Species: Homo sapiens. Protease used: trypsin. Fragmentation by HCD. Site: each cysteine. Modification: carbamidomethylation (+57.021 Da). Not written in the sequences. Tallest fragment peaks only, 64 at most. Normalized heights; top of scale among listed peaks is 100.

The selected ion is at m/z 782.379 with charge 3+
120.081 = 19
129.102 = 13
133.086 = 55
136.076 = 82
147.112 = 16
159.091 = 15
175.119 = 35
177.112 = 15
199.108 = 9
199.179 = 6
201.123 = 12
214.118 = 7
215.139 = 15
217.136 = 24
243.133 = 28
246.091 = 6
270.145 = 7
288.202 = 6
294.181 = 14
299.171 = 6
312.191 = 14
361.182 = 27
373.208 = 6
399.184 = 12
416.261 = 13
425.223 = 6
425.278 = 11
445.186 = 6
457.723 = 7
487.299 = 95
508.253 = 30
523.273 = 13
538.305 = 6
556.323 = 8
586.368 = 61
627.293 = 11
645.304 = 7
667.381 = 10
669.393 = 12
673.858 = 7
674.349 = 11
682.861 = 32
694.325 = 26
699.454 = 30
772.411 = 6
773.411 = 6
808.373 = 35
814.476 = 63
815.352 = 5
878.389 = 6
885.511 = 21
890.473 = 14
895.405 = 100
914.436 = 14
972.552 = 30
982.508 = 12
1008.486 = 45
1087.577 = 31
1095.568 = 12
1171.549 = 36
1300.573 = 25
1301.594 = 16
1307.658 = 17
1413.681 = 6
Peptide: MNQATVTSVLEYLSNWFGER [near certain, 99%]
Elemental formula: C104H157N27O33S
Theoretical neutral mass: 2344.1158 Da
Bonds covered: 12 of 19
From protein: Gem-associated protein 2 (GEMIN2, O14893)
Location: 186-205
Organism: Homo sapiens
Precursor neutral mass: 2344.115 Da
Residues the ladder does not order: M1-N2, Q3-A4, T5-V6, T7-V9, L10-E11, G18-E19
Labelled peaks:
120.081	imm(F)
136.076	imm(Y)
159.091	imm(W)
175.119	y1
246.091	b2
361.182	y3
373.208	ATVT internal
445.186	b4
508.253	y4
627.293	b6-18
645.304	b6
694.325	y5
808.373	y6
878.389	y7-17
895.405	y7
914.436	b9-18
1008.486	y8
1171.549	y9
1413.681	y11